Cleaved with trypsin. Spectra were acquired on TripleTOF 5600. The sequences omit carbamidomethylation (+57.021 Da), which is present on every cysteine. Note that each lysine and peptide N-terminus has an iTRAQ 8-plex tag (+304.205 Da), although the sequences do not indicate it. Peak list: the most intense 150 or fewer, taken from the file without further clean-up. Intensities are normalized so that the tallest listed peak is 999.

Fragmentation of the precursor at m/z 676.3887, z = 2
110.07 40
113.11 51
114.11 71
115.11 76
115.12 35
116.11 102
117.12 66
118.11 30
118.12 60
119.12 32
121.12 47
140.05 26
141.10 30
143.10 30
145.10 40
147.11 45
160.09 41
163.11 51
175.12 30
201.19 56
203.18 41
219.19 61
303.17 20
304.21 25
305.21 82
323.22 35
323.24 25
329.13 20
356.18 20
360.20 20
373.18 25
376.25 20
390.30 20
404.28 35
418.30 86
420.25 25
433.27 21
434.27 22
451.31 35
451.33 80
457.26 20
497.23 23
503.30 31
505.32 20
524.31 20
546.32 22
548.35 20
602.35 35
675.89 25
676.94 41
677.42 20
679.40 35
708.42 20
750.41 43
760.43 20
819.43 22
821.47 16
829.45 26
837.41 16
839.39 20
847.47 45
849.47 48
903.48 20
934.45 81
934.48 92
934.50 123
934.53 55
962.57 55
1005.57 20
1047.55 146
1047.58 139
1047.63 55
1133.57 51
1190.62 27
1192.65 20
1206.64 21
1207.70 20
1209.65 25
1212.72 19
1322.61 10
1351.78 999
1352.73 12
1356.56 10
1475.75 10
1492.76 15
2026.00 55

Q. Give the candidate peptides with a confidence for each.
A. ISSSAVLSQR [0.99]

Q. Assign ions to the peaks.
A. {"175.12": "y1", "303.17": "y2", "503.30": "y4", "602.35": "y5", "760.43": "y7", "847.47": "y8", "934.50": "y9", "418.30": "b1", "505.32": "b2", "679.40": "b4", "962.57": "b7", "373.18": "y3-NH3", "829.45": "y8-H2O", "390.30": "a1", "1351.78": "precursor", "305.21": "whole tag", "113.11": "reporter", "114.11": "reporter", "115.11": "reporter", "115.12": "reporter", "116.11": "reporter", "117.12": "reporter", "118.11": "reporter", "118.12": "reporter", "119.12": "reporter", "121.12": "reporter"}

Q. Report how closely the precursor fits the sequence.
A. Calculated m/z: 676.3960; error: -10.7 ppm.

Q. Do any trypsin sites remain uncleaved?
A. The peptide contains none.

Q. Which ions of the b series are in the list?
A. b1, b2, b4 and b7.